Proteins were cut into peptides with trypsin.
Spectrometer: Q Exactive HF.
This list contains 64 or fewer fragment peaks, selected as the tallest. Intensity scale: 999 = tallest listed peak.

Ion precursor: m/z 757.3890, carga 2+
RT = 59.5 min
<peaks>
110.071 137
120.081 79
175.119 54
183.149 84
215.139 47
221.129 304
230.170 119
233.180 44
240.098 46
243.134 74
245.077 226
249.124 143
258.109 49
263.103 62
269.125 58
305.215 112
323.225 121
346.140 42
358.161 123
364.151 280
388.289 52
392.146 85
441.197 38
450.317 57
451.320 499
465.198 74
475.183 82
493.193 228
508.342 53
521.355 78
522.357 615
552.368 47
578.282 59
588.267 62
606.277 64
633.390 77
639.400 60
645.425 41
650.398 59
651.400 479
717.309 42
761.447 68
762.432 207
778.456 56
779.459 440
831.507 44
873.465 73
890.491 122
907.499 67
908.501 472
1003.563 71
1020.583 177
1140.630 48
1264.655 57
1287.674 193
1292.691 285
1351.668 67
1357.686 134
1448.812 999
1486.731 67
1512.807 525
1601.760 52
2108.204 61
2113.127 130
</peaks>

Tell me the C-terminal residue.
K, lysine.

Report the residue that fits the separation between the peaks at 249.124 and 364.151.
The two peaks differ by 115.027; this matches aspartate (D), residue mass 115.027.

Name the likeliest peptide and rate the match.
TFDELEQEAK(tmtpro), very strong

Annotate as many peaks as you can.
- 522.357: y2
- 451.320: y1
- 651.400: y3
- 908.501: y5
- 779.459: y4
- 221.129: a2
- 364.151: b3
- 493.193: b4
- 245.077: int(DE)
- 762.432: y4-NH3
- 249.124: b2
- 358.161: int(DEL)
- 890.491: y5-H2O
- 305.215: tag ion
- 392.146: int(FDE)
- 475.183: b4-H2O
- 120.081: imm. F
- 633.390: y3-H2O
- 465.198: a4
- 243.134: int(EL)
- 761.447: y4-H2O
- 606.277: b5
- 263.103: int(FD)
- 588.267: b5-H2O
- 578.282: a5
- 258.109: int(EQ)
- 215.139: int(EL-CO)
- 240.098: int(EQ-H2O)
- 346.140: b3-H2O
- 717.309: b6-H2O

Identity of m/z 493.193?
m/z 493.193 = b4; the first 4 residues (TFDE), charge 1+.

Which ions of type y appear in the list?
y1, y2, y3, y4 and y5.

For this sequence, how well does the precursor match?
Compared with the calculated m/z (757.3889), the error amounts to +0.1 ppm.